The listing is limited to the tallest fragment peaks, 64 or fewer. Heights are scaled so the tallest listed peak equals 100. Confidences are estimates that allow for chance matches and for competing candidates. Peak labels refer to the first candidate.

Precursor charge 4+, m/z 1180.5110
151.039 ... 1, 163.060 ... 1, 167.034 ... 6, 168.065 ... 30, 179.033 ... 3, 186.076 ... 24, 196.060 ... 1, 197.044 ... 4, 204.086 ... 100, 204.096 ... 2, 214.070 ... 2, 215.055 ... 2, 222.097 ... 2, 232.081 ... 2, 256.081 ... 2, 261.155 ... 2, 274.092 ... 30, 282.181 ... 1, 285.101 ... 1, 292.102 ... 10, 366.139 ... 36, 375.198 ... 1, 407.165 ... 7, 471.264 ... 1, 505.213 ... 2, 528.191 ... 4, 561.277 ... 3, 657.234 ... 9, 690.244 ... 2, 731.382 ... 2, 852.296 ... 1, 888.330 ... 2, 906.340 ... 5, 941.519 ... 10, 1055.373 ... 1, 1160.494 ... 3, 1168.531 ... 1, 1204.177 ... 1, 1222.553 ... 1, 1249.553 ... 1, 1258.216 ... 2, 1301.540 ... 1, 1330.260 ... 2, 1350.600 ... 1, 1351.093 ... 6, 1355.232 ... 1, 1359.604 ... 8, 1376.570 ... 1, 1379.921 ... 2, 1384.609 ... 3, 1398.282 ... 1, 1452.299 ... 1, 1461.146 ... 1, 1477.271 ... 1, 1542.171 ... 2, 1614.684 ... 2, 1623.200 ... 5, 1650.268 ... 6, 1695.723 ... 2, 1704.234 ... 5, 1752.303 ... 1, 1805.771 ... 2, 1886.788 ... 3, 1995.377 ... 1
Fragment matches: HexNAc-2H2O oxonium (168.065), HexNAc-H2O oxonium (186.076), HexNAc oxonium (204.086), y3 (261.155), internal PIA (282.181), b2 (285.101), HexHexNAc oxonium (366.139), y4 (375.198), y9++ (471.264), Hex2HexNAc oxonium (528.191), y5 (561.277), y7 (731.382), b7-H2O (888.330), b7 (906.340), y9 (941.519), Y5+++ (1330.260), Y1++ (1650.268)
Top candidate: M(+15.99)HYDQSQPPYYNVTAMNVPIAVWNGGK plus an N-glycan near 1623 Da; its composition is open
Probability correct: 90%

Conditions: The digesting enzyme was trypsin. How were the ions fragmented? By HCD.